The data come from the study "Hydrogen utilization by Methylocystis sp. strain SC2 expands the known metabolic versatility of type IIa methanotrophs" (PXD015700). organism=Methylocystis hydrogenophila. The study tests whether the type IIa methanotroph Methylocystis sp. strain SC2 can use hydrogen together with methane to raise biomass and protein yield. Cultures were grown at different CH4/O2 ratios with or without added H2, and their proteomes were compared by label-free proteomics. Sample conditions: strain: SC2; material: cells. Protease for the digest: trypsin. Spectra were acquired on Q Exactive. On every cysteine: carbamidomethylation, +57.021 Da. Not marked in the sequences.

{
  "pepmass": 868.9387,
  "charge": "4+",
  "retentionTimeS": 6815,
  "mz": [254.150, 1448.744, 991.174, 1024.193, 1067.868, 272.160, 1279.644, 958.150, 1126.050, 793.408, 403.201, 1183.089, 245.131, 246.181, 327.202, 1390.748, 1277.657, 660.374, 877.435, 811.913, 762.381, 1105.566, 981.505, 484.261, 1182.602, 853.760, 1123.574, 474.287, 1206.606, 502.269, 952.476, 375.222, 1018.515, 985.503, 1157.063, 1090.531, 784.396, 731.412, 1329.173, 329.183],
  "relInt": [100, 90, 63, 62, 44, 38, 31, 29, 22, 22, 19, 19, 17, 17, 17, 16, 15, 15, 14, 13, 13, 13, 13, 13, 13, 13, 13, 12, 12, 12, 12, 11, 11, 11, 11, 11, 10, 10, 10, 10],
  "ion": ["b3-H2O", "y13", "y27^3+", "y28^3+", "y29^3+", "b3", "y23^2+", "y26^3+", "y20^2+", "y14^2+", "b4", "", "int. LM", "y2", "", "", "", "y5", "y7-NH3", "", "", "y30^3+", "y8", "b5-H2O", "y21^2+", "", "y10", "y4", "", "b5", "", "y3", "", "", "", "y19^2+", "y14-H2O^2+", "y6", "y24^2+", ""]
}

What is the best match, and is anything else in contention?
GTLMVVNTVGHLAEAAWHHPDIAASYAWVEVK - 99%

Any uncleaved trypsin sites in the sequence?
No missed cleavages.

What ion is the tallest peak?
At m/z 254.150 the ion is b3-H2O, which denotes the first 3 residues (GTL), charge 1+ after loss of water.

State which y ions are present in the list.
y2, y3, y4, y5, y6, y8, y10, y13, y14, y19, y20, y21, y23, y24, y26, y27, y28, y29 and y30.